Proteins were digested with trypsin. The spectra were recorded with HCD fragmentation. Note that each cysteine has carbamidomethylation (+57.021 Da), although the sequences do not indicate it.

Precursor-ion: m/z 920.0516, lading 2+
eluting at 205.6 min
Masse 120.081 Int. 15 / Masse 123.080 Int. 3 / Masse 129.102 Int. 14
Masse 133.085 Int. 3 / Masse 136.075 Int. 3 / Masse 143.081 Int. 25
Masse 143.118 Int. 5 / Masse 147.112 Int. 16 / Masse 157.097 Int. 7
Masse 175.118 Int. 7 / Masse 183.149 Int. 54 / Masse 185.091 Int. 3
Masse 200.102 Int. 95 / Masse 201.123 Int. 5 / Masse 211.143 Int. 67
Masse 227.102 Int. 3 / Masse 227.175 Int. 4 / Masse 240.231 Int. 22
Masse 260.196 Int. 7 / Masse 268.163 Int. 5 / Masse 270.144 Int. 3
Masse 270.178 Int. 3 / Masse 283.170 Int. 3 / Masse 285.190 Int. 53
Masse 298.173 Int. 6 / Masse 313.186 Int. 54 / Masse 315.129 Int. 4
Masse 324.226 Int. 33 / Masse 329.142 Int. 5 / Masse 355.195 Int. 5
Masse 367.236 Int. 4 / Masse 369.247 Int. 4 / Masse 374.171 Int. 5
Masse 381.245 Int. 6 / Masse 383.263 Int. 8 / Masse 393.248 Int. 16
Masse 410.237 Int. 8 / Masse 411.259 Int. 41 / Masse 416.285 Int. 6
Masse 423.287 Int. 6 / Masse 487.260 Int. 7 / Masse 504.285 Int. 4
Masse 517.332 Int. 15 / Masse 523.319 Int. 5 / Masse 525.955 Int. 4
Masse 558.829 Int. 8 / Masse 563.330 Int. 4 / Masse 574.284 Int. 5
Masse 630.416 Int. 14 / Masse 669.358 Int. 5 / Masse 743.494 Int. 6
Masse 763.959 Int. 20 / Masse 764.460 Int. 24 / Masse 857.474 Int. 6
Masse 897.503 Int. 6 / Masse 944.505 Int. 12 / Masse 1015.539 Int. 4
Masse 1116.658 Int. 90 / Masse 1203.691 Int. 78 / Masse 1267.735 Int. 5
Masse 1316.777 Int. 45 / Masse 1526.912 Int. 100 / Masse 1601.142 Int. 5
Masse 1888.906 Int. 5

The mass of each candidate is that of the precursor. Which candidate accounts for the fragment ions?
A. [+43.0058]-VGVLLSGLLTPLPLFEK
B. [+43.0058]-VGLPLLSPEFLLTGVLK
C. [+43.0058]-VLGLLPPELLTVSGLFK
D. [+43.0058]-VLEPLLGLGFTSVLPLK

The peptide is [+43.0058]-VGLPLLSPEFLLTGVLK (B).

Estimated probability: 99%
Marked peaks:
120.081: immonium F
129.102: y1-H2O
143.081: b1
147.112: y1
157.097: internal GV
183.149: internal LP-CO
185.091: internal SP
200.102: b2
201.123: internal LS
211.143: internal LP
227.102: internal PE
227.175: internal LL
260.196: y2
268.163: internal GLP
270.178: internal GVL
285.190: a3
298.173: internal LSP
313.186: b3
324.226: internal LPL
374.171: internal PEF
381.245: internal GLPL
410.237: b4
411.259: internal PLLS
416.285: y4
517.332: y5
523.319: b5
558.829: y10^2
630.416: y6
743.494: y7
763.959: y14^2
764.460: y14^2+i
1116.658: y10
1203.691: y11
1316.777: y12
1526.912: y14